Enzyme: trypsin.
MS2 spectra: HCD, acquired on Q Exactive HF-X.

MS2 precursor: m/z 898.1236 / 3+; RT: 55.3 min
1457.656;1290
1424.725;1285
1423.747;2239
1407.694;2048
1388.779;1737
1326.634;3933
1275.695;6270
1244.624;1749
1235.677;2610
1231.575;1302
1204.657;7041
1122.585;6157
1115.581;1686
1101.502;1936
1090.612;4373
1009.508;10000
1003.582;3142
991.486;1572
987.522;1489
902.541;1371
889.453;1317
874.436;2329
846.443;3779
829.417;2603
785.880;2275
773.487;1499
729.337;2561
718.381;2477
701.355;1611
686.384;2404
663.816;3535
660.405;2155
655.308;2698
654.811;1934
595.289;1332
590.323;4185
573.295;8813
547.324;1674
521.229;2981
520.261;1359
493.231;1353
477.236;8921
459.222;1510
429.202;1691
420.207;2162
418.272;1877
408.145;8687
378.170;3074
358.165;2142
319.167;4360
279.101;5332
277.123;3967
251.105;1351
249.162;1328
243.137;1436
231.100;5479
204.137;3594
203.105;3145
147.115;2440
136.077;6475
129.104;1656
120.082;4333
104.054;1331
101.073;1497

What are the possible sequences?
1) EIHSAGPSTQNFGMLLYQQIGTN[+0.9840]GK [98%]

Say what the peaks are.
{"y1+": 147.12, "y2+": 204.14, "y3+": 319.17, "y5+": 477.24, "y6+": 590.32, "y7+": 718.38, "y8+": 846.44, "y9+": 1009.51, "y10+": 1122.59, "y11+": 1235.68, "y13+": 1423.75, "b2+": 243.14, "b6+": 595.29, "b13+": 1326.63, "b13++": 663.82, "b14+": 1457.66, "b14++": 729.34, "b15++": 785.88, "y1-H2O+": 129.10, "y5-H2O+": 459.22, "y6-NH3+": 573.30, "y7-NH3+": 701.36, "y8-NH3+": 829.42, "b5-H2O+": 520.26, "b13-H2O++": 654.81, "b13-NH3++": 655.31, "Q immonium": 101.07, "M immonium": 104.05, "F immonium": 120.08, "Y immonium": 136.08}

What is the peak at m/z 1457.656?
You are looking at b14+ at m/z 1457.656, which corresponds to the first 14 residues (EIHSAGPSTQNFGM), charge 1+.

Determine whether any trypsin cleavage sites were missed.
No missed cleavages.

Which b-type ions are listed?
b2, b6, b13, b14 and b15.

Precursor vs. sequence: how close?
The calculated value is m/z 898.1060, and the resulting error is +19.6 ppm.